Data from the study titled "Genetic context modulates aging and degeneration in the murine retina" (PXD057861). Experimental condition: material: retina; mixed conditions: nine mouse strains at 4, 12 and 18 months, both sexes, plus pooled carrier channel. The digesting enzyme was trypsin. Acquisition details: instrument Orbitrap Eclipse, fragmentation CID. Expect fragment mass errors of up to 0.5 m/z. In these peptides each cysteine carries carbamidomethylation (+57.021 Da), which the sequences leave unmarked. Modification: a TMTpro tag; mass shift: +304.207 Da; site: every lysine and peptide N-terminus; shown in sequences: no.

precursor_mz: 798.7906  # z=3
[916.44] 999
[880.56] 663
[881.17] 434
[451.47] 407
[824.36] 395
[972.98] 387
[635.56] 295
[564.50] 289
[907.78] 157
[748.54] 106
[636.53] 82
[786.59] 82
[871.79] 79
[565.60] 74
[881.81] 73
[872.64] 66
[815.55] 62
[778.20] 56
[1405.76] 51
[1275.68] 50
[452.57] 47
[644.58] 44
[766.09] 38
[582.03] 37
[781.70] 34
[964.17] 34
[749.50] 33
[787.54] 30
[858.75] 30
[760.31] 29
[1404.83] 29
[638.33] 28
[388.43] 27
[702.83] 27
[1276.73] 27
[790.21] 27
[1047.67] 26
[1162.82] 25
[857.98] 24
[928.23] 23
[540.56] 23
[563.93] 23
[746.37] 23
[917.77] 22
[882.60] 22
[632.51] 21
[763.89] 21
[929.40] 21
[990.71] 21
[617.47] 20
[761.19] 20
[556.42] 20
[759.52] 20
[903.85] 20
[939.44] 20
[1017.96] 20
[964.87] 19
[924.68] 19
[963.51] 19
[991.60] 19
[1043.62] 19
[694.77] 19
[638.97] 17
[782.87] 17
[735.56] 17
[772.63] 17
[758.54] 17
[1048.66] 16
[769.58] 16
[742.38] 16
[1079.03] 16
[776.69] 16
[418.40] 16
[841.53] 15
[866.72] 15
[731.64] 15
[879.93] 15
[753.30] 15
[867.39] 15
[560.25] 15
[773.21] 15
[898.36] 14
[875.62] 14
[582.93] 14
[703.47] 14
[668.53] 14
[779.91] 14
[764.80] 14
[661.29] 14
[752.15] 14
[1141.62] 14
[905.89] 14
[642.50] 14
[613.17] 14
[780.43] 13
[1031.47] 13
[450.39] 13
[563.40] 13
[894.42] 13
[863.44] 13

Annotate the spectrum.
ion	m/z
y1 +K	451.47
y2 +L	564.50
y3 +A	635.56
y4 +L	748.54
y6 +NQ	990.71
b3 +LLL	644.58
b6 +DCQ	1047.67
b7 +D	1162.82
b7++	582.03
b8 +I	1275.68
b9 +E	1404.83
b11++ +NQ	824.36
b12++ +L	880.56
b13++ +A	916.44
b14++ +L	972.98
y5-H2O	858.75
y1 isotope	452.57
y2 isotope	565.60
y3 isotope	636.53
y4 isotope	749.50
b6 isotope	1048.66
b8 isotope	1276.73

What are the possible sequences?
1) LLLDCQDIENQLALK	secure

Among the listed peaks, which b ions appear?
b3, b6, b7, b8, b9, b11, b12, b13 and b14.

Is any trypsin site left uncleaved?
No missed cleavages.